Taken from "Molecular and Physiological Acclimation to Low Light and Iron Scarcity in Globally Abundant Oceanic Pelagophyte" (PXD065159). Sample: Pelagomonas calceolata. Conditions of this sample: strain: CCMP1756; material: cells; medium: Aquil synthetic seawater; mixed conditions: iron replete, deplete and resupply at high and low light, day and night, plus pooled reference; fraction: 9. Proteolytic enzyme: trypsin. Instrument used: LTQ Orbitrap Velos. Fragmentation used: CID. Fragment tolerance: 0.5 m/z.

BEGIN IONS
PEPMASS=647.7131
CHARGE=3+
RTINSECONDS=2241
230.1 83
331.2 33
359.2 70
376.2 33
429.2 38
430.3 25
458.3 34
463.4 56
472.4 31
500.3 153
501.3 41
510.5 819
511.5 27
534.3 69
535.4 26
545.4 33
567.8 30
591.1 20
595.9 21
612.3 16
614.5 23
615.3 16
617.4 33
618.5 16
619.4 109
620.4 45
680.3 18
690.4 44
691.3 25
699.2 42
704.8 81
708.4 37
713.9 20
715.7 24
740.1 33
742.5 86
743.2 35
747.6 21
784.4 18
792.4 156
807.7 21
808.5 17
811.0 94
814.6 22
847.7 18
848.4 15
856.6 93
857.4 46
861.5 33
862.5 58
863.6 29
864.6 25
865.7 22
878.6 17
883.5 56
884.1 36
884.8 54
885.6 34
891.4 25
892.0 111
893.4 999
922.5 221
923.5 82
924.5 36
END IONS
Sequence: [+229.1629]-EVSYVDK[+229.1629]QASK[+229.1629] 99%
Precursor error: -0.6 ppm
Share of listed intensity explained: 40%
From protein: peptidylprolyl isomerase (PECAL_2P05680, A0A8J2S9K5)
Protein positions: 195-205
Taxon: Pelagomonas calceolata
Order not shown by the fragments: K7-Q8
Peak assignments: a1 (331.2), y1 (376.2), b2 (458.3), y2 (463.4), y5^2 (510.5), y3 (534.3), y3 M+1 (535.4), b3 (545.4), y6^2 (567.8), y7^2 (617.4), b8^2 (704.8), b4 (708.4), b9^2 (740.1), y9^2 (742.5), y10^2 (792.4), b6 (922.5), b6 M+1 (923.5)